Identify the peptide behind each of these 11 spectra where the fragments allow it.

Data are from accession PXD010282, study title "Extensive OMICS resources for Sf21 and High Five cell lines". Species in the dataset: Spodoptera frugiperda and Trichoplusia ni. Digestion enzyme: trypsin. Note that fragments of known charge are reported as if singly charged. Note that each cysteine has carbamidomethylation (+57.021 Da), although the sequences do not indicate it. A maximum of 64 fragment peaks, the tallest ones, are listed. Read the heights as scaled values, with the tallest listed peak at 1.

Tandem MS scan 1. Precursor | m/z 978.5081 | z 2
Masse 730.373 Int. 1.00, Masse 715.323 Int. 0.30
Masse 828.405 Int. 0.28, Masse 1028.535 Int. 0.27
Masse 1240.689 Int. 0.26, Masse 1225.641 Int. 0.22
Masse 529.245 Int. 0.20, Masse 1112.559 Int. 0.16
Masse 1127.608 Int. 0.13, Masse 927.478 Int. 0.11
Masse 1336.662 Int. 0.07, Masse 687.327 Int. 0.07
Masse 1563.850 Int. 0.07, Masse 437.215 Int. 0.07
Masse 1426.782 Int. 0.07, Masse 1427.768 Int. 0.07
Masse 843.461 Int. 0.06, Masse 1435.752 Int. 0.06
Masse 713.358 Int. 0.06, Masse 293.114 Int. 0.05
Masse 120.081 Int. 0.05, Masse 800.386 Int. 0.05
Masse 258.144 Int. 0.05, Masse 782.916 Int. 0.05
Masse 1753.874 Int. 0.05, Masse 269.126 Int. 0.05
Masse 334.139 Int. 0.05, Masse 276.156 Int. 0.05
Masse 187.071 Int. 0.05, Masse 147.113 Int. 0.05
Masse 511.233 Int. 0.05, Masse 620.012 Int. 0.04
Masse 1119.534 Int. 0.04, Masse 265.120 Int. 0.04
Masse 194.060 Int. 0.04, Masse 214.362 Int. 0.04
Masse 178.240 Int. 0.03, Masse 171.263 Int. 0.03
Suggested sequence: EYVHWLVANIPGNSVEK at M+1
ID confidence: 99%
Other possibilities: none
Share of listed intensity explained: 82%
Taxon: Trichoplusia ni
Precursor neutral mass: 1955.002 Da (M+1 peak)
Peak annotations: 730.373 (y_7); 715.323 (b_5); 828.405 (b_6); 1028.535 (y_10); 1240.689 (y_12); 1225.641 (b_10); 529.245 (b_4); 1112.559 (b_9); 1127.608 (y_11); 927.478 (b_7); 687.327 (a_5); 1563.850 (y_14); 1426.782 (y_13); 843.461 (y_8); 713.358 (y_7-NH3); 293.114 (b_2); 258.144 (y_2-H2O); 269.126 (internal PGN); 276.156 (y_2); 147.113 (y_1); 511.233 (b_4-H2O); 265.120 (a_2)

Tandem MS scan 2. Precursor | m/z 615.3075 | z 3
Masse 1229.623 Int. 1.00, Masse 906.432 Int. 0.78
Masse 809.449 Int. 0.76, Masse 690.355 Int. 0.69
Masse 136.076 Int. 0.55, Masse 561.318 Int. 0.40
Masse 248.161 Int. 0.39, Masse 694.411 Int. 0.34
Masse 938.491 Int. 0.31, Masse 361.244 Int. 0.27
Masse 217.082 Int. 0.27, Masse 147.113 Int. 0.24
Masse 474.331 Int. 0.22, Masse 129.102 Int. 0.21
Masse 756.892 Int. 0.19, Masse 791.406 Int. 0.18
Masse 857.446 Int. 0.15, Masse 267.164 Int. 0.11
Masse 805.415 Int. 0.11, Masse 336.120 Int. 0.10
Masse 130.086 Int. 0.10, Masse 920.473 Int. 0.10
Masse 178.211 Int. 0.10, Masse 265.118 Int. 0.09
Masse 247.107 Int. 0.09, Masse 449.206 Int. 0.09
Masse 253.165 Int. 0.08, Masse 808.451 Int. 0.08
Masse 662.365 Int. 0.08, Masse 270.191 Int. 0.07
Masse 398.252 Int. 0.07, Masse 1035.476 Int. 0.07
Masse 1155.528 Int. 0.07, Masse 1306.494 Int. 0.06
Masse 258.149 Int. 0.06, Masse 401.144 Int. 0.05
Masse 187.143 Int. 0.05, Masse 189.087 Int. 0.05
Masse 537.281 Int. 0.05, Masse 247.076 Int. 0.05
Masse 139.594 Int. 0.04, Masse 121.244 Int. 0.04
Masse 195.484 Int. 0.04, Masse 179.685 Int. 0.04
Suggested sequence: IRQYETDEN[Deamidated]GYIITK
ID confidence: 90%
Other possibilities: none
Share of listed intensity explained: 72%
Taxon: Trichoplusia ni
Precursor neutral mass: 1842.901 Da
Peak annotations: 906.432 (b_7); 809.449 (y_7); 690.355 (b_5); 136.076 (imm(Y)); 561.318 (b_4); 248.161 (y_2); 694.411 (y_6); 938.491 (y_8); 361.244 (y_3); 217.082 (internal TD); 147.113 (y_1); 474.331 (y_4); 129.102 (y_1-H2O); 791.406 (b_6); 336.120 (internal N[Deamidated]GY); 130.086 (y_1-NH3); 920.473 (y_8-H2O); 449.206 (internal N[Deamidated]GYI); 253.165 (b_2-NH3); 662.365 (a_5); 270.191 (b_2); 398.252 (b_3); 1035.476 (b_8); 189.087 (internal TD-CO)

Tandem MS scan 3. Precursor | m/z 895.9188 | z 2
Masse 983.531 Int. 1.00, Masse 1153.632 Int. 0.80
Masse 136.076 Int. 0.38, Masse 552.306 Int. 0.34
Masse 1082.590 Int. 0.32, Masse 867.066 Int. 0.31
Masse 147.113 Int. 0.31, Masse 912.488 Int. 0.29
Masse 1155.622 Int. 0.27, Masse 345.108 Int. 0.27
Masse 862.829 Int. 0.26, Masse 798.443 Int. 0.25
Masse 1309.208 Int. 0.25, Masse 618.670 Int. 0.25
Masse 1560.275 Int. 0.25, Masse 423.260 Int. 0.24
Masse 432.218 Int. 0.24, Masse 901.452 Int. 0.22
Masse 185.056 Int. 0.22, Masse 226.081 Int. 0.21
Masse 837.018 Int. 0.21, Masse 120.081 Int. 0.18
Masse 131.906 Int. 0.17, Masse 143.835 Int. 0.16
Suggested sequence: YDN[Deamidated]NEAVANFVEYLK at M+1
ID confidence: 50%
Other possibilities: YDNN[Deamidated]EAVANFVEYLK at M+1 (prob. 40%)
Taxon: Trichoplusia ni
Precursor neutral mass: 1789.823 Da (M+1 peak)
Peak annotations (top candidate): 983.531 (y_8); 1153.632 (y_10); 136.076 (imm(Y)); 552.306 (y_4); 1082.590 (y_9); 147.113 (y_1); 912.488 (y_7); 345.108 (internal DN[Deamidated]N); 798.443 (y_6); 423.260 (y_3); 120.081 (imm(F))

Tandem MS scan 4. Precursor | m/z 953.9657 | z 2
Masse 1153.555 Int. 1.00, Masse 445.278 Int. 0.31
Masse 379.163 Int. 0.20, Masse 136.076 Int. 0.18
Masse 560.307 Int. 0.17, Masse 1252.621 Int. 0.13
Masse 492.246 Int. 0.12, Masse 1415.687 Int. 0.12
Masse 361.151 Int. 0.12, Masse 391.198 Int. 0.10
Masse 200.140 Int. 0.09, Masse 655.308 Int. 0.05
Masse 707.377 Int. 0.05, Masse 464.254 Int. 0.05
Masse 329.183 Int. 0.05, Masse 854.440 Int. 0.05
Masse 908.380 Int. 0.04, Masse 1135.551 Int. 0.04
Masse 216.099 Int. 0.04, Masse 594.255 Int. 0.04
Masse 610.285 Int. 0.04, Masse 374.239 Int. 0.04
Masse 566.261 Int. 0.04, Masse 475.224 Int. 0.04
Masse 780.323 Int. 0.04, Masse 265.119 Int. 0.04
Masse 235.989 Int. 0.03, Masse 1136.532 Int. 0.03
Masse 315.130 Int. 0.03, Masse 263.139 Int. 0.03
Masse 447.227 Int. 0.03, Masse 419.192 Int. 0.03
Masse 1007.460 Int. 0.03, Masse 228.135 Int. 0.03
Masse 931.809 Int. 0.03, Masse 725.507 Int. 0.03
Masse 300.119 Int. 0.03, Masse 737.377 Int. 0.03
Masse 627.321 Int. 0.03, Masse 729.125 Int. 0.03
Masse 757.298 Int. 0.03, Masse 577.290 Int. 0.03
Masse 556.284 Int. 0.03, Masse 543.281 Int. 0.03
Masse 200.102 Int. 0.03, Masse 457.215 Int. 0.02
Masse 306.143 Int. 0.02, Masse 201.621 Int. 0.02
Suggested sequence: YTNLYVPSDFFN[Deamidated]AQVK
ID confidence: 99%
Other possibilities: none
Share of listed intensity explained: 86%
Precursor neutral mass: 1905.917 Da
Peak annotations: 1153.555 (y_10); 445.278 (y_4); 379.163 (b_3); 136.076 (imm(Y)); 560.307 (y_5); 1252.621 (y_11); 492.246 (b_4); 1415.687 (y_12); 361.151 (b_3-H2O); 391.198 (internal NLY); 200.140 (internal NL-CO); 655.308 (b_5); 707.377 (y_6); 464.254 (a_4); 329.183 (internal TNL); 854.440 (y_7); 1135.551 (y_10-H2O); 216.099 (internal TN); 594.255 (internal PSDFF); 374.239 (y_3); 475.224 (b_4-NH3); 265.119 (b_2); 1136.532 (y_10-NH3); 315.130 (internal N[Deamidated]AQ); 263.139 (internal YV); 447.227 (internal YVPS); 228.135 (internal NL); 300.119 (internal PSD); 577.290 (y_10++); 543.281 (y_5-NH3); 200.102 (internal AQ)

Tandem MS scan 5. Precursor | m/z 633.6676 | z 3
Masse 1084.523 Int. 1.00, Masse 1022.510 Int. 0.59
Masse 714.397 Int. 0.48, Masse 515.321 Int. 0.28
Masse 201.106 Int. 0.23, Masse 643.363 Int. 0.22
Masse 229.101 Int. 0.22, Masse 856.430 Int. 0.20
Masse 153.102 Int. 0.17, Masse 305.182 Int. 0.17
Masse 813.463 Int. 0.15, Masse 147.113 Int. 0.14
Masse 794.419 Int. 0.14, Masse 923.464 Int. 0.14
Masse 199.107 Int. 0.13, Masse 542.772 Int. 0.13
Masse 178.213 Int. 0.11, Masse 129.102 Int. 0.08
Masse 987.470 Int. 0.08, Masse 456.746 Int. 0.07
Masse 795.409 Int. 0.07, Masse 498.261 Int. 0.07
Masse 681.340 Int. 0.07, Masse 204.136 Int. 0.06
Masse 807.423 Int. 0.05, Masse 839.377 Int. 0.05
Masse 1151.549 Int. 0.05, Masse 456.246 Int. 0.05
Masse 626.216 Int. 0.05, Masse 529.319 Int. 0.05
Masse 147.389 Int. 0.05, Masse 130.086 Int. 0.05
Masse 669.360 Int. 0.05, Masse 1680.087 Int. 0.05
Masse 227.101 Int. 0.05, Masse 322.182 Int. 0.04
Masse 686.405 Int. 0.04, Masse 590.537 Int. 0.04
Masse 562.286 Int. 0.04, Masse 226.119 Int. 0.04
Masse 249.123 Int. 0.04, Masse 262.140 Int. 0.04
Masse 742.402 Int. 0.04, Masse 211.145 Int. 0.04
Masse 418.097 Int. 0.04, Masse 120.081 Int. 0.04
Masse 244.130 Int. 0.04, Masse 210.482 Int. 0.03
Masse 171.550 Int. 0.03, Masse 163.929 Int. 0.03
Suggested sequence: KVAMVNAVPMNMLDHVK at M+2
ID confidence: 99%
Other possibilities: none
Share of listed intensity explained: 53%
Precursor neutral mass: 1897.981 Da (M+2 peak)
Peak annotations: 1084.523 (y_9); 714.397 (b_7); 201.106 (internal PM-CO); 643.363 (b_6); 229.101 (internal PM); 856.430 (y_7); 813.463 (b_8); 147.113 (y_1); 542.772 (y_9++); 129.102 (y_1-H2O); 987.470 (y_8); 498.261 (y_4); 529.319 (b_5); 130.086 (y_1-NH3); 322.182 (b_6++); 686.405 (a_7); 742.402 (y_6); 211.145 (b_2-NH3)

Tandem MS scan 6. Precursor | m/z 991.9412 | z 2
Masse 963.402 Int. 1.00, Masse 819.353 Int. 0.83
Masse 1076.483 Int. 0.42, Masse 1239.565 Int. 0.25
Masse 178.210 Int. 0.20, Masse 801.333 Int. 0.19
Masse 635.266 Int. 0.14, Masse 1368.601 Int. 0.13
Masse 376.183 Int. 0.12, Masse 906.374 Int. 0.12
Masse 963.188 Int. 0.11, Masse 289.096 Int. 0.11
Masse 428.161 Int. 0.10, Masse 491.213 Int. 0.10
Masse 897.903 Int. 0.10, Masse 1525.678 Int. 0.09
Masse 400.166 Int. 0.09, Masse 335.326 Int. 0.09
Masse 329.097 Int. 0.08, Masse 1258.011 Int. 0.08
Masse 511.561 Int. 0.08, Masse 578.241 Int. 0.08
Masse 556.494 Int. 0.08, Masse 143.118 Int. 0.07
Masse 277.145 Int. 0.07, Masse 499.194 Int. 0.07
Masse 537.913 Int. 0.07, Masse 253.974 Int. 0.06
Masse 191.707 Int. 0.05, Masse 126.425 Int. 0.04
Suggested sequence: AVQCGVEYIGSPSGSN[Deamidated]NDK
ID confidence: 95%
Other possibilities: none
Share of listed intensity explained: 72%
Taxon: Trichoplusia ni
Precursor neutral mass: 1981.868 Da
Peak annotations: 963.402 (y_10); 819.353 (y_8); 1076.483 (y_11); 1239.565 (y_12); 801.333 (y_8-H2O); 635.266 (y_6); 1368.601 (y_13); 376.183 (y_3); 906.374 (y_9); 289.096 (internal QC); 491.213 (y_4); 578.241 (y_5); 143.118 (a_2); 499.194 (b_5-NH3)

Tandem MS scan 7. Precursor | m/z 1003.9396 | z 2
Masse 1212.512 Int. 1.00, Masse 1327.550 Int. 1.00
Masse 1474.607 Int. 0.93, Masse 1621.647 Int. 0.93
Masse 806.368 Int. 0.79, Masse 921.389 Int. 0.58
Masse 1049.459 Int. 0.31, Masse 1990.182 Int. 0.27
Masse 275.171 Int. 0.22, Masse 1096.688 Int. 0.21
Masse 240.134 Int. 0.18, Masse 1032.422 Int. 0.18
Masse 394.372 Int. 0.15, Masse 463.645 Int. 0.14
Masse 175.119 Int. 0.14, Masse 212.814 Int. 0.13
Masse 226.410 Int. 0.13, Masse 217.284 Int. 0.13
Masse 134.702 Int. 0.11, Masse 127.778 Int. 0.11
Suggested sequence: GSIQFFDYQN[Deamidated]GSQTEER
ID confidence: 99%
Other possibilities: none
Share of listed intensity explained: 79%
Taxon: Trichoplusia ni
Precursor neutral mass: 2005.865 Da
Peak annotations: 1212.512 (y_10); 1327.550 (y_11); 1474.607 (y_12); 1621.647 (y_13); 806.368 (y_7); 921.389 (y_8); 1049.459 (y_9); 240.134 (b_3-H2O); 1032.422 (y_9-NH3); 175.119 (y_1)

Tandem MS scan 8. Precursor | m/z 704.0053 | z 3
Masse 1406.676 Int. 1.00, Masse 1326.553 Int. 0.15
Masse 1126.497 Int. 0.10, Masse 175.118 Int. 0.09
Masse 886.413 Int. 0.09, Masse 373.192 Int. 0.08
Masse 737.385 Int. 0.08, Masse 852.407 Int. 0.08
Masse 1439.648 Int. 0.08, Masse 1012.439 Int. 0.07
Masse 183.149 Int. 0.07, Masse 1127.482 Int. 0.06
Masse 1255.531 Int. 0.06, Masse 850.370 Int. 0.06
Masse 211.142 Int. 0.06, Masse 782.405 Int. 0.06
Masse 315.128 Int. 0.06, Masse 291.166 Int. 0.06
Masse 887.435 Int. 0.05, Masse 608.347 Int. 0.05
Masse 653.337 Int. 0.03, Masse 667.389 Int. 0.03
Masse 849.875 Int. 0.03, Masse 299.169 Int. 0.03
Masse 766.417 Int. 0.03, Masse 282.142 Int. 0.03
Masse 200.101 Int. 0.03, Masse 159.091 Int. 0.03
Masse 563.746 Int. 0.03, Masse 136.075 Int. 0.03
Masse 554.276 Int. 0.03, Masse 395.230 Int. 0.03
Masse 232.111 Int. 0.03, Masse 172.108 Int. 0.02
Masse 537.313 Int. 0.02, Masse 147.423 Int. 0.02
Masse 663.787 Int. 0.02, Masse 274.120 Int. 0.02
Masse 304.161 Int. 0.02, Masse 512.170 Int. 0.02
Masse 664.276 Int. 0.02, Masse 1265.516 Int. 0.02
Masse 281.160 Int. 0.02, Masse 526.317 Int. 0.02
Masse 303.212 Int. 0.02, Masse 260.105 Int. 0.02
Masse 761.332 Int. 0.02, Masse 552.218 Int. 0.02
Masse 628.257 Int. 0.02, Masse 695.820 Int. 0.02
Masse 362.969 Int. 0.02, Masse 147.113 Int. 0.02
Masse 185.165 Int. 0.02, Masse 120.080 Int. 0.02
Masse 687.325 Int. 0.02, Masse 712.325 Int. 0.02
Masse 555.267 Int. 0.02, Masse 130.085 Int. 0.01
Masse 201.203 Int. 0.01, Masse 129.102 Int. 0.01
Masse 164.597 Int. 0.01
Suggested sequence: QAVLCVLAENCDEAAYK[Formyl]K
ID confidence: 35%
Other possibilities: none
Precursor neutral mass: 2108.994 Da
Peak annotations: 1326.553 (y_11); 1126.497 (y_9); 373.192 (internal VLC); 737.385 (y_6); 852.407 (y_7); 1439.648 (y_12); 1012.439 (y_8); 1255.531 (y_10); 850.370 (y_14++ iso1); 315.128 (internal AEN); 608.347 (y_5); 653.337 (b_6-H2O); 849.875 (y_14++); 299.169 (b_3); 766.417 (b_7-H2O); 282.142 (b_3-NH3); 200.101 (b_2); 563.746 (y_9++); 136.075 (imm(Y)); 554.276 (b_5-H2O); 395.230 (b_4-NH3); 172.108 (a_2); 537.313 (y_4); 663.787 (y_11++); 281.160 (b_3-H2O); 628.257 (y_10++); 147.113 (y_1); 555.267 (b_5-NH3); 130.085 (y_1-NH3); 129.102 (y_1-H2O)

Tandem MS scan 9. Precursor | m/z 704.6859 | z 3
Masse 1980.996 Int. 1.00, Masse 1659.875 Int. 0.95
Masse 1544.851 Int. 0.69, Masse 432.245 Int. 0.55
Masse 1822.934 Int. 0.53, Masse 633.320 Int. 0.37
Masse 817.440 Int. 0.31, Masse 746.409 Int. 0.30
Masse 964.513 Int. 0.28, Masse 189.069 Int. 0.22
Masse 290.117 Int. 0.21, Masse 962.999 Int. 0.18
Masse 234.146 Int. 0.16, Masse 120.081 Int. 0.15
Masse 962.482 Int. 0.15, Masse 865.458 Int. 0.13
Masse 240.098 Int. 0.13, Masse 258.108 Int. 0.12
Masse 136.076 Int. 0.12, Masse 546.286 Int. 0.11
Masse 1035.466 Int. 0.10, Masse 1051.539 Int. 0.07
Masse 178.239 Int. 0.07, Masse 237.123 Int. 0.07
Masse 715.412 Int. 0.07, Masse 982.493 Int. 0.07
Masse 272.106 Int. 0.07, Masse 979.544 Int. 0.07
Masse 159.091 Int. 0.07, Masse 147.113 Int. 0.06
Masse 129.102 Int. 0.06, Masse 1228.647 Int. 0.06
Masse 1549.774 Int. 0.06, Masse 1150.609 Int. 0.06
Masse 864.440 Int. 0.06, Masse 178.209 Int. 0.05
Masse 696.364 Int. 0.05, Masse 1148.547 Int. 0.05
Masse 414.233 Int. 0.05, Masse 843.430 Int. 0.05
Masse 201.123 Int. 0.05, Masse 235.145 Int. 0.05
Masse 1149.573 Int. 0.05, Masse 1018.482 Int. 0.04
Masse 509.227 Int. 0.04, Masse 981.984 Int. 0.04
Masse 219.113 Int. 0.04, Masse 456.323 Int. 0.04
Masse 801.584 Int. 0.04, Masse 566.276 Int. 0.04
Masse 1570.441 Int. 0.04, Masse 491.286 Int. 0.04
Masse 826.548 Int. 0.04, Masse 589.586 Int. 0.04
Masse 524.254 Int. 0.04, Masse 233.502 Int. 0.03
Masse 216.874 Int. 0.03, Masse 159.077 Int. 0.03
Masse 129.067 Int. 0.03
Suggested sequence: MGTYN[Deamidated]DRPVIFALSNPTSK
ID confidence: 95%
Other possibilities: none
Share of listed intensity explained: 77%
Taxon: Trichoplusia ni
Precursor neutral mass: 2111.036 Da
Peak annotations: 1980.996 (y_18); 1659.875 (y_15); 1544.851 (y_14); 432.245 (y_4); 1822.934 (y_16); 633.320 (y_6); 817.440 (y_8); 746.409 (y_7); 964.513 (y_9); 189.069 (b_2); 290.117 (b_3); 234.146 (y_2); 120.081 (imm(F)); 136.076 (imm(Y)); 546.286 (y_5); 1035.466 (b_9); 715.412 (y_13++); 982.493 (y_18-NH3++); 272.106 (b_3-H2O); 147.113 (y_1); 129.102 (y_1-H2O); 1148.547 (b_10); 414.233 (y_4-H2O); 201.123 (internal LS); 509.227 (b_9-H2O++); 219.113 (internal FA); 159.077 (internal GT)

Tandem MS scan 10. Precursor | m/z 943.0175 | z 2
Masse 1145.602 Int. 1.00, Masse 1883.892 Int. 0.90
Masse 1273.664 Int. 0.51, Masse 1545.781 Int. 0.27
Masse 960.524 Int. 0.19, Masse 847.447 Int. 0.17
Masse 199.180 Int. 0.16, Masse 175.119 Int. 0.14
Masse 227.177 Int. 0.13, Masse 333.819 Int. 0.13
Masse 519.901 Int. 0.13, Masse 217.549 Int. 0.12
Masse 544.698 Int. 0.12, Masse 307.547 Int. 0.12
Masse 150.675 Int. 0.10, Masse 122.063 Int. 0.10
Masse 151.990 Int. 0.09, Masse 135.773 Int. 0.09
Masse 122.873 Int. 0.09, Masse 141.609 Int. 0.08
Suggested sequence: ILLGSQQGQLQLW[Dioxidation]NVR
ID confidence: 20%
Other possibilities: ILLGSQQGQLQIW[Dioxidation]NVR (prob. 20%)
Leucine and isoleucine cannot be told apart here.
Precursor neutral mass: 1884.020 Da
Peak annotations (top candidate): 1145.602 (y_9); 1273.664 (y_10); 1545.781 (y_13); 960.524 (y_7); 847.447 (y_6); 199.180 (a_2); 175.119 (y_1); 227.177 (b_2)

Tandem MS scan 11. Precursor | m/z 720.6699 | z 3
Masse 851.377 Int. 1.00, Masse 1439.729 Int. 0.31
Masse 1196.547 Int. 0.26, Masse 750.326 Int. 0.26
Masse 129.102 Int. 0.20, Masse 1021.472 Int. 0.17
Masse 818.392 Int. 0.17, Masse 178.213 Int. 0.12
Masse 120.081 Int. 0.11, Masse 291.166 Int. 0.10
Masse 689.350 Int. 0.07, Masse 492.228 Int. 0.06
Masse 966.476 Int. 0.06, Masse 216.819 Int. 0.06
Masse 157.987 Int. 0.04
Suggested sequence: TKSESGVEFSSGITSN[Deamidated]QESGK
ID confidence: 75%
Other possibilities: TKSESGVEFSSGITSNQ[Deamidated]ESGK (prob. 10%)
Positional isomers that this scan does not fully resolve.
Taxon: Trichoplusia ni
Precursor neutral mass: 2158.988 Da
Peak annotations (top candidate): 851.377 (y_8); 1196.547 (b_12); 750.326 (y_7); 129.102 (y_1-H2O); 1021.472 (y_10); 818.392 (b_8); 120.081 (imm(F)); 291.166 (y_3); 689.350 (b_7)